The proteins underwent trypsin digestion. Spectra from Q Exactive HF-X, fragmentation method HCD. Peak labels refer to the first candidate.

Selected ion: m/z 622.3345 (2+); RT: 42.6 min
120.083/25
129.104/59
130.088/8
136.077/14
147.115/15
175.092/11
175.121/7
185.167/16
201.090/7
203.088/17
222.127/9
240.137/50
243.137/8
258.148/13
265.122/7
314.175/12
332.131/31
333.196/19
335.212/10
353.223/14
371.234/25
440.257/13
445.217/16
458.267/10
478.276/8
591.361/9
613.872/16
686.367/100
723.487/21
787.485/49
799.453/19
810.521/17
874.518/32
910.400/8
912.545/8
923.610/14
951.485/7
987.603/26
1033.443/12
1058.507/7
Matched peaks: a2 (175.092), y1 (175.121), b2 (203.088), int. AEL (314.175), b3 (332.131), int. LPTQ (440.257), b4 (445.217), y6 (686.367), y7 (799.453), y8 (912.545)
Best hit: MAELLPTQANR - 99%
Mods: none; Chemical formula: C52H90N16O17S; Precursor error: +12.4 ppm; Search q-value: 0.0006; Taxon: Carnobacterium maltaromaticum; Observed mass: 1242.654 Da; Stretches of unproven order: M1-A2, P6-N10
Probably mixed in: EKLSPVLAM(+15.99)IK (2+, m/z 622.87): y1 (147.115), b2 (258.148), b3 (371.234), b4 (458.267), y4 (478.276), y5 (591.361), y7 (787.485), y8 (874.518), y9 (987.603)